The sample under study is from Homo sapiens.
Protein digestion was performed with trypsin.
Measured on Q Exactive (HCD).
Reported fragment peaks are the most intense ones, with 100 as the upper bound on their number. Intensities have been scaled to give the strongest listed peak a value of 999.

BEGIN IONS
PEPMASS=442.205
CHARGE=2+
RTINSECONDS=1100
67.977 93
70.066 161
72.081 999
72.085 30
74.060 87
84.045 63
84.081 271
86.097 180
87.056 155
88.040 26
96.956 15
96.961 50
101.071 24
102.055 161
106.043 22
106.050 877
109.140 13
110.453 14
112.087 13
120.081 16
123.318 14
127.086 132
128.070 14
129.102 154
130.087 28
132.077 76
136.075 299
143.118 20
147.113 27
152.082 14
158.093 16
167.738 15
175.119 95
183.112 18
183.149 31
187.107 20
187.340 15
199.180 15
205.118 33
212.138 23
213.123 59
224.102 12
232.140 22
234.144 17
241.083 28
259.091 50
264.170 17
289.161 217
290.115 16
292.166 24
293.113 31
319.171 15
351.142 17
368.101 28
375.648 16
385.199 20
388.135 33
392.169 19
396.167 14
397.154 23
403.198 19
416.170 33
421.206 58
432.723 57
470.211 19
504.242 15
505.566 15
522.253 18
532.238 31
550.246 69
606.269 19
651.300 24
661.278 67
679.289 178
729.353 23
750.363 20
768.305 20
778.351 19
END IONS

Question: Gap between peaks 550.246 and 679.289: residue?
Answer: A difference of 129.043 is observed; it matches glutamate (E), residue mass 129.043.

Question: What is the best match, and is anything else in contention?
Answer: KYEEEVS
Match confidence: high, 95%

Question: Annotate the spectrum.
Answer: 106.05 y1, 205.12 y2, 292.17 b2, 421.21 b3, 550.25 b4, 679.29 b5, 778.35 b6, 88.04 y1-H2O, 187.11 y2-H2O, 403.20 b3-H2O, 532.24 b4-H2O, 661.28 b5-H2O, 264.17 a2, 522.25 a4, 750.36 a6, 241.08 internal-EE-H2O, 259.09 internal-EE, 293.11 internal-YE, 388.14 internal-EEE, 72.08 imm(V), 84.05 imm(E-H2O), 84.08 imm(K-NH3), 102.06 imm(E), 136.08 imm(Y)

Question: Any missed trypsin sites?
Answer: Missed cleavage count: 1; located after K1.

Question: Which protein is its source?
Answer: Keratin, type II cuticular Hb6 (KRT86, O43790), residues 193 to 199 (shared; other genes: 1).

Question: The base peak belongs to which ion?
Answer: The peak at m/z 72.081 is the ion imm(V), which here means the immonium ion of valine.

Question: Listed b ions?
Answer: b2, b3, b4, b5 and b6.